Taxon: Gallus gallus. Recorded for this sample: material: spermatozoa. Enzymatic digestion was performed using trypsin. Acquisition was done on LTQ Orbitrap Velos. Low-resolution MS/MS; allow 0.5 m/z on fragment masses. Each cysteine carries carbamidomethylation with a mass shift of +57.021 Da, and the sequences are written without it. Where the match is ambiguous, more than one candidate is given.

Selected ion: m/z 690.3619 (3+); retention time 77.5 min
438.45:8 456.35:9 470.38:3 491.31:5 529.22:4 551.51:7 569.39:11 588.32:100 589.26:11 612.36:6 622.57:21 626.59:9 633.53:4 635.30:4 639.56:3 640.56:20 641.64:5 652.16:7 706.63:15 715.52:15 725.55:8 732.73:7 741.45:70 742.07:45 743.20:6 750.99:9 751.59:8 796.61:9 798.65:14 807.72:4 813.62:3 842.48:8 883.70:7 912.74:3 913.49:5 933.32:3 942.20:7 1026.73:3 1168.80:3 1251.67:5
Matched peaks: y5 at 491.31, y6 at 588.32, y14^2 at 715.52, y15^2 at 750.99, y16^2 at 807.72, y19^2 at 942.20, b5 at 456.35, b6 at 569.39, b7 at 640.56, b12 at 1168.80, b13^2 at 635.30, b15^2 at 741.45, y14-18^2 at 706.63, y16-18^2 at 798.65, b5-18 at 438.45, b6-18 at 551.51, b7-18 at 622.57, b13-18 at 1251.67, b13-18^2 at 626.59, y6 iso1 at 589.26, b7 iso1 at 641.64
Peptide call: SVVGLLAPECAATLVPSGDGR
Confidence: 0.90
Chemical formula: C88H149N25O30S
Calculated monoisotopic mass: 2068.0623 Da
Matched intensity: 72%
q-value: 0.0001